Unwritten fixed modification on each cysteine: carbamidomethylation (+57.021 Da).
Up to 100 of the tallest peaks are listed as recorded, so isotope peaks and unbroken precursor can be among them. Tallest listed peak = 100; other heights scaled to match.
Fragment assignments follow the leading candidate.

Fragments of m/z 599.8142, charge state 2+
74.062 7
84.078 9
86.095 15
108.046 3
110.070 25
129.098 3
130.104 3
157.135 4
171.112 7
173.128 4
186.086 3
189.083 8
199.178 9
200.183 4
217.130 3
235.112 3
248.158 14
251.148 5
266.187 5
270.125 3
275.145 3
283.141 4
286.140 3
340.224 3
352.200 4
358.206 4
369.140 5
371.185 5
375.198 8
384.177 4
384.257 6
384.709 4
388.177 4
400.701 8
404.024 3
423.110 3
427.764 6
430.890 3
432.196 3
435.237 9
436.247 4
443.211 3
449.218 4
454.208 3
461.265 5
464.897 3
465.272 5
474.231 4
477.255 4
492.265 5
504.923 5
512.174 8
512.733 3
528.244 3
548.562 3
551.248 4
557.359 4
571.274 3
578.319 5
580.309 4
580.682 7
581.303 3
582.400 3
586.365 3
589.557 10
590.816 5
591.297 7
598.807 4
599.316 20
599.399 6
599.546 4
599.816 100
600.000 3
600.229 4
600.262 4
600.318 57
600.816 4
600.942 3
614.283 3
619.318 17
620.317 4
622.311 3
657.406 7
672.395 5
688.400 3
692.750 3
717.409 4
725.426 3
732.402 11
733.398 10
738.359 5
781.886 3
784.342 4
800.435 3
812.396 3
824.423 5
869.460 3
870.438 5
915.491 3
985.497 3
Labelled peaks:
- Imm-L/I, 86.095
- Imm-H, 110.070
- internal-ITH, 352.200
- y3, 375.198
- y7^2, 435.237
- b4-18, 449.218
- b5, 580.309
- parent-17^2, 591.297
- parent^2, 599.816
- y5, 619.318
- y5 13C, 620.317
- y6, 732.402
- b7, 824.423
- y7, 869.460
Leading candidate: DITHLPFAER
Est. probability: 90%
Elemental formula: C54H83N15O16 | Monoisotopic mass: 1197.6142 Da | Mass error: -0.3 ppm | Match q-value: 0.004

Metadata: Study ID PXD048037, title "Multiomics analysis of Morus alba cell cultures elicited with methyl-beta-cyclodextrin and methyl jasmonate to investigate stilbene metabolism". Taxon: Morus alba. Proteolytic enzyme: trypsin. Tandem mass spectra were obtained on 6550 iFunnel Q-TOF LC/MS by means of CID fragmentation.